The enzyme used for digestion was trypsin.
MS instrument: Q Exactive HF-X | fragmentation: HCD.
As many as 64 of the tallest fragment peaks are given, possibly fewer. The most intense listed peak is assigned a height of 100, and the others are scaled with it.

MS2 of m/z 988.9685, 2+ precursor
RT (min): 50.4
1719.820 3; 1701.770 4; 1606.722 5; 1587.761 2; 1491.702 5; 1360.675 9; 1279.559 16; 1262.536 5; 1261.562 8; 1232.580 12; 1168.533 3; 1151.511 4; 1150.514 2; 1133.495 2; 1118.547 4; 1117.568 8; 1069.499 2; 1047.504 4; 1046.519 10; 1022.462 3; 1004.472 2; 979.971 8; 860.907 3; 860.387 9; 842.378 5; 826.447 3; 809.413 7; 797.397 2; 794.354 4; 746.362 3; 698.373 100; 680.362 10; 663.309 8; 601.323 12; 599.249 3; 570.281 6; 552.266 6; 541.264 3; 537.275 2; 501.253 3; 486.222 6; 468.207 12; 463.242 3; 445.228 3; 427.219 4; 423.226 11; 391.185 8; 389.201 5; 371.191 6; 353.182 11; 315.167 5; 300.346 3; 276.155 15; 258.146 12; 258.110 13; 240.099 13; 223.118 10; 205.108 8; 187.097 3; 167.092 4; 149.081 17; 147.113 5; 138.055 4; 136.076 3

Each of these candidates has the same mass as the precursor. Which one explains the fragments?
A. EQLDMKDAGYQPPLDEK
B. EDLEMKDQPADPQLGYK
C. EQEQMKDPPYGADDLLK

Pick A, EQLDMKDAGYQPPLDEK. Counting the matched b and y ions gives 20 for A, 1 for B and 3 for C.

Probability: 0.99
Explained peaks: 147.113 is y1; 276.155 is y2; 391.185 is y3; 601.323 is y5; 698.373 is y6; 1046.519 is y9; 1117.568 is y10; 1232.580 is y11; 1360.675 is y12; 1491.702 is y13; 746.362 is y13++; 1606.722 is y14; 1719.820 is y15; 258.110 is b2; 371.191 is b3; 486.222 is b4; 860.387 is b7; 1151.511 is b10; 1279.559 is b11; 1701.770 is b15; 258.146 is y2-H2O; 680.362 is y6-H2O; 809.413 is y7-NH3; 240.099 is b2-H2O; 353.182 is b3-H2O; 468.207 is b4-H2O; 599.249 is b5-H2O; 842.378 is b7-H2O; 1133.495 is b10-H2O; 1261.562 is b11-H2O; 1262.536 is b11-NH3; 979.971 is prec-H2O++; 315.167 is internal-KDA; 423.226 is internal-PPLD; 552.266 is internal-PPLDE; 136.076 is immonium Y